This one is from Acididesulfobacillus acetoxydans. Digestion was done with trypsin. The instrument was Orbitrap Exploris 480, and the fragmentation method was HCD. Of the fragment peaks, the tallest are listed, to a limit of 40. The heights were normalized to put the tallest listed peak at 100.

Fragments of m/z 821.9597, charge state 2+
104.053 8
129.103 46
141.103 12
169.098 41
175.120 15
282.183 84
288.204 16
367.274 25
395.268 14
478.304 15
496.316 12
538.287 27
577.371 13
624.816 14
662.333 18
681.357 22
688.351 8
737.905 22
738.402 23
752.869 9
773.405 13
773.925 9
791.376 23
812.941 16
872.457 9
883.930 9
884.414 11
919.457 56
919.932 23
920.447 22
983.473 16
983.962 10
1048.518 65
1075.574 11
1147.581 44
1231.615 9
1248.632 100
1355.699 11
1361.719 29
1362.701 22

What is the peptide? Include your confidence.
PALITVEKEMNELR, probable

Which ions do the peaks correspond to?
104.05 [M immonium] | 141.10 [a2] | 169.10 [b2] | 175.12 [y1] | 282.18 [b3] | 288.20 [y2] | 367.27 [a4] | 395.27 [b4] | 478.30 [b5-18] | 496.32 [b5] | 577.37 [b6-18] | 624.82 [y10^2+] | 662.33 [y5] | 681.36 [y11^2+] | 737.91 [y12^2+] | 738.40 [y12^2+ iso1] | 791.38 [y6] | 812.94 [parent-18^2+] | 1048.52 [y8] | 1147.58 [y9] | 1231.62 [y10-17] | 1248.63 [y10] | 1355.70 [b12] | 1361.72 [y11]

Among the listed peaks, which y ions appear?
y1, y2, y5, y6, y8, y9, y10, y11 and y12.